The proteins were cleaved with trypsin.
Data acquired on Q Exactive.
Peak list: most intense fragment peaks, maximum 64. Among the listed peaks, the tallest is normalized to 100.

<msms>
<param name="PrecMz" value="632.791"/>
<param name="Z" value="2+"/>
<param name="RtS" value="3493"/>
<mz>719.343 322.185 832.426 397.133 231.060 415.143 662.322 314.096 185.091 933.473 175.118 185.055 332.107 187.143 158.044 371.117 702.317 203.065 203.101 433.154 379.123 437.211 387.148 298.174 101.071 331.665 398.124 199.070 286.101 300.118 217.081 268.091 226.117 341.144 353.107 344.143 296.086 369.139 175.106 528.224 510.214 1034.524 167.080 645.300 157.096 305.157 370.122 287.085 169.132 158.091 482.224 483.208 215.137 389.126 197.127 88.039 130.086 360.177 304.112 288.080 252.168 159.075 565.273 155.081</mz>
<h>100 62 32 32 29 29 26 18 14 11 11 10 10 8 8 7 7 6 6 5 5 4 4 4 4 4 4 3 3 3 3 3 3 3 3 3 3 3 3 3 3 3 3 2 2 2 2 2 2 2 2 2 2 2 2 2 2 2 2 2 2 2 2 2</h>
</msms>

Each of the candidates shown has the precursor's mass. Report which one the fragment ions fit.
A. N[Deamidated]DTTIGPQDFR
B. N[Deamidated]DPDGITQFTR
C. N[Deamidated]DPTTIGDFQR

Answer: A
b and y ions with a match: 14 for A, 3 for B and 4 for C.

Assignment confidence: high
Explained peaks:
| m/z | ion |
|---|---|
| 88.039 | a1+ |
| 101.071 | immonium Q |
| 155.081 | internal GP |
| 158.091 | y1-NH3+ |
| 175.106 | internal TT-CO |
| 175.118 | y1+ |
| 185.091 | internal TT-H2O |
| 187.143 | internal TI-CO |
| 197.127 | internal TI-H2O |
| 199.070 | internal DT-H2O |
| 203.065 | a2+ |
| 203.101 | internal TT |
| 215.137 | internal TI |
| 217.081 | internal DT |
| 226.117 | internal PQ |
| 231.060 | b2+ |
| 304.112 | a3+ |
| 305.157 | y2-NH3+ |
| 314.096 | b3-H2O+ |
| 322.185 | y2+ |
| 331.665 | y5++ |
| 332.107 | b3+ |
| 341.144 | internal PQD |
| 360.177 | y6++ |
| 415.143 | b4-H2O+ |
| 433.154 | b4+ |
| 437.211 | y3+ |
| 528.224 | b5-H2O+ |
| 565.273 | y4+ |
| 645.300 | y5-NH3+ |
| 662.322 | y5+ |
| 702.317 | y6-NH3+ |
| 719.343 | y6+ |
| 832.426 | y7+ |
| 933.473 | y8+ |
| 1034.524 | y9+ |